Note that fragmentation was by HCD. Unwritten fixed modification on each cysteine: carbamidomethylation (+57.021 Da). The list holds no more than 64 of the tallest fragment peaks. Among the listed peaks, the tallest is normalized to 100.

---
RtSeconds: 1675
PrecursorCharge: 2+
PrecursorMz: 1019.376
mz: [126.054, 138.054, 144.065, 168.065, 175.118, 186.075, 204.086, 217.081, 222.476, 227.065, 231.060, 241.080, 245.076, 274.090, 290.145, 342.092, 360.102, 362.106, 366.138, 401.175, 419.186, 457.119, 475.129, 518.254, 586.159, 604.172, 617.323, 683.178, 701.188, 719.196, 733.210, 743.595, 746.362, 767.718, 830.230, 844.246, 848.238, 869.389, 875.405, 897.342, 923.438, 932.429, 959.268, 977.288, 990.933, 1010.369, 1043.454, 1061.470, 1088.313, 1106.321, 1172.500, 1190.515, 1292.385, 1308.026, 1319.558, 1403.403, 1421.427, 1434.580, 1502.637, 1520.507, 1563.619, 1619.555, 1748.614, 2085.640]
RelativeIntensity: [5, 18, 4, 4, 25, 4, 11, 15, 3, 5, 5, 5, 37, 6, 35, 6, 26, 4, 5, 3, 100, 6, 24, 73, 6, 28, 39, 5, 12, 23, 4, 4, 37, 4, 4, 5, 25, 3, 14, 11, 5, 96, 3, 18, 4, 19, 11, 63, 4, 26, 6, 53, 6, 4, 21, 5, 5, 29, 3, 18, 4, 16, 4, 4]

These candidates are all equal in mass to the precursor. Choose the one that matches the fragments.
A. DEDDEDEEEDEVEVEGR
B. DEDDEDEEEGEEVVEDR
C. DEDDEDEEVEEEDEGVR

B fits best. Compare the matched b and y ions: 16 for A, 27 for B and 14 for C.

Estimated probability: 99%
Identified fragments: y1 175.12; a2 217.08; b2-H2O 227.07; internal DD 231.06; b2 245.08; y2 290.15; b3-H2O 342.09; b3 360.10; y3-H2O 401.18; y3 419.19; b4-H2O 457.12; b4 475.13; y4 518.25; b5-H2O 586.16; b5 604.17; y5 617.32; b6-H2O 701.19; b6 719.20; y6 746.36; b7-H2O 830.23; b7 848.24; y7 875.41; y15++ 897.34; y8 932.43; b8-H2O 959.27; b8 977.29; prec-H2O++ 1010.37; y9-H2O 1043.45; y9 1061.47; b9-H2O 1088.31; b9 1106.32; y10-H2O 1172.50; y10 1190.52; b11 1292.39; y11 1319.56; b12 1421.43; y12 1434.58; b13 1520.51; y13 1563.62; b14 1619.56; b15 1748.61